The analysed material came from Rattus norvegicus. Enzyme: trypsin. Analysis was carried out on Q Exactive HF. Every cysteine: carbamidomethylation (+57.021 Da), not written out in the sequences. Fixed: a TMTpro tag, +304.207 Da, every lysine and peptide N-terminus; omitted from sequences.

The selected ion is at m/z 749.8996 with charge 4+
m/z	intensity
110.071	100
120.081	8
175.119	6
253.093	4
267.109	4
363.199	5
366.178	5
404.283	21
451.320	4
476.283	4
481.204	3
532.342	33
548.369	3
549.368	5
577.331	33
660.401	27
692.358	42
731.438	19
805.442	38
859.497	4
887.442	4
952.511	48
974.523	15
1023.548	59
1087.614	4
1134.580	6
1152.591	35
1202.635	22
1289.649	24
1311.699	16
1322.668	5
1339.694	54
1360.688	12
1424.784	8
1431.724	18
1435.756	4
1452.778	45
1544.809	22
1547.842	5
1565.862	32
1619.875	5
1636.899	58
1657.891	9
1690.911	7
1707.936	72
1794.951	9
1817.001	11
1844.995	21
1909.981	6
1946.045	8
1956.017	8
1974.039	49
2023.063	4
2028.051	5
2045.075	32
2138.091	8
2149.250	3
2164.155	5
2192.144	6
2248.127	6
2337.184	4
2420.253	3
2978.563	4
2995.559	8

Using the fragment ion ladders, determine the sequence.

Taking the precursor at m/z 749.8996 with its charge of 4+, we get a neutral mass of 2995.569 Da.

y series (read from the C-terminus; start 19.018, water plus a proton):
y1 175.119: +156.101 = R
y3 363.199: +188.080 = a gap that may be G + M, or S + T (this step gives no order)
y4 476.283: +113.084 = L/I
y5 577.331: +101.048 = T
y6 692.358: +115.027 = D
y7 805.442: +113.084 = L/I
y8 952.511: +147.069 = F
y9 1023.548: +71.037 = A
y10 1152.591: +129.043 = E
y11 1289.649: +137.058 = H
y12 1360.688: +71.039 = A
y13 1431.724: +71.036 = A
y14 1544.809: +113.085 = L/I
y15 1657.891: +113.082 = L/I
y16 1794.951: +137.060 = H
y17 1909.981: +115.030 = D
y18 2023.063: +113.082 = L/I
y19 2138.091: +115.028 = D
y21 2337.184: +199.093 = a gap that may be A + Q (this step gives no order)
From the last y ion to the intact peptide (MH+): 659.39 = a gap, left open

b ladder from the N-terminus, baseline proton = 1.007:
b1 404.283: +403.276 = V with the terminal +304.21
b2 532.342: +128.059 = Q
b3 660.401: +128.059 = Q
b4 731.438: +71.037 = A
b5 859.497: +128.059 = Q
b6 974.523: +115.026 = D
b7 1087.614: +113.091 = L/I
b8 1202.635: +115.021 = D
b9 1339.694: +137.059 = H
b10 1452.778: +113.084 = L/I
b11 1565.862: +113.084 = L/I
b12 1636.899: +71.037 = A
b13 1707.936: +71.037 = A
b14 1844.995: +137.059 = H
b15 1974.039: +129.044 = E
b16 2045.075: +71.036 = A
b17 2192.144: +147.069 = F
b19 2420.253: +228.109 = a gap that may be D + L/I, or E + V, or M + P (this step gives no order)

These singly charged ions give only part of the sequence: VQQAQDLDHLLAAHEAFLDTL{188.080}R. I and L are not distinguished.

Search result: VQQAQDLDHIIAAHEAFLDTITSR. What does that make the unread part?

188.080 = TS (calculated 188.080)
Peptide mass: 2995.569 Da (calculated).

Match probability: 0.99
Annotation: 110.071 [imm H], 120.081 [imm F], 175.119 [y1], 253.093 [int(DH)], 267.109 [int(HE)], 363.199 [y3], 366.178 [int(LDH)], 404.283 [b1], 476.283 [y4], 481.204 [int(DLDH)], 532.342 [b2], 577.331 [y5], 660.401 [b3], 692.358 [y6], 731.438 [b4], 805.442 [y7], 859.497 [b5], 952.511 [y8], 974.523 [b6], 1023.548 [y9], 1087.614 [b7], 1134.580 [y10-H2O], 1152.591 [y10], 1202.635 [b8], 1289.649 [y11], 1311.699 [a9], 1322.668 [b9-NH3], 1339.694 [b9], 1360.688 [y12], 1424.784 [a10], 1431.724 [y13], 1435.756 [b10-NH3], 1452.778 [b10], 1544.809 [y14], 1547.842 [b11-H2O], 1565.862 [b11], 1619.875 [b12-NH3], 1636.899 [b12], 1657.891 [y15], 1690.911 [b13-NH3], 1707.936 [b13], 1794.951 [y16], 1817.001 [a14], 1844.995 [b14], 1909.981 [y17], 1946.045 [a15], 1956.017 [b15-H2O], 1974.039 [b15], 2023.063 [y18], 2028.051 [b16-NH3], 2045.075 [b16], 2138.091 [y19], 2164.155 [a17], 2192.144 [b17], 2248.127 [y20-H2O], 2337.184 [y21], 2420.253 [b19]